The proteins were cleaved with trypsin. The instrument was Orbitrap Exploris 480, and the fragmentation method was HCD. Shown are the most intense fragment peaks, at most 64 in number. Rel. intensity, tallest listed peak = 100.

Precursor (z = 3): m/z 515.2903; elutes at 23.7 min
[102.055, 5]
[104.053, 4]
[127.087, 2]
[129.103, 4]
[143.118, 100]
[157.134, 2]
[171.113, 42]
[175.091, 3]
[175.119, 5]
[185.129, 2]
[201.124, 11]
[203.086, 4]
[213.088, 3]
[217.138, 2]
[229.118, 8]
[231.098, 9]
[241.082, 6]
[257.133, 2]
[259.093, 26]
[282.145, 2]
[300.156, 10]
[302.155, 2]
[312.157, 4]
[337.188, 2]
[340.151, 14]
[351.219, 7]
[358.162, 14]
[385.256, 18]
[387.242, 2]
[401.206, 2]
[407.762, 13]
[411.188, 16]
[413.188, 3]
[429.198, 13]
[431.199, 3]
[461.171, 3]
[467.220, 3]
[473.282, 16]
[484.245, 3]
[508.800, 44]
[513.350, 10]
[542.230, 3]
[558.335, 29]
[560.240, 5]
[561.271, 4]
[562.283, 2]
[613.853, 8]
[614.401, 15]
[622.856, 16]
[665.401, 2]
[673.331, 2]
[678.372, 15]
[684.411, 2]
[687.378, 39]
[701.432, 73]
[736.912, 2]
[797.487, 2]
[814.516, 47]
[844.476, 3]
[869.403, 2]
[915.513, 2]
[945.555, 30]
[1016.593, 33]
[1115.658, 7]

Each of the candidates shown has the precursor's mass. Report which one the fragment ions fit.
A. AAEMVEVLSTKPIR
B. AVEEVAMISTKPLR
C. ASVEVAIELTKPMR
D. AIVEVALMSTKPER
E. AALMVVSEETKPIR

(B)
Matches among the b and y ions: 9 for A, 20 for B, 2 for C, 3 for D and 5 for E.

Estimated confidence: near certain, 99%
Ions assigned: imm. E 102.06; imm. M 104.05; a2 143.12; b2 171.11; int(AM-28) 175.09; y1 175.12; int(IS) 201.12; int(AM) 203.09; int(VE) 229.12; int(EE-28) 231.10; int(EE-18) 241.08; int(EE) 259.09; b3-18 282.15; b3 300.16; int(VAM) 302.16; int(VEE-18) 340.15; y6^2+ 351.22; int(VEE) 358.16; y3 385.26; a4 401.21; y7^2+ 407.76; b4-18 411.19; b4 429.20; int(EVAM) 431.20; y8^2+ 473.28; y9^2+ 508.80; y4 513.35; y10^2+ 558.34; y11-18^2+ 613.85; y5 614.40; y11^2+ 622.86; y12-18^2+ 678.37; y6-17 684.41; y12^2+ 687.38; y6 701.43; y13^2+ 736.91; y7-17 797.49; y7 814.52; y8 945.56; y9 1016.59; y10 1115.66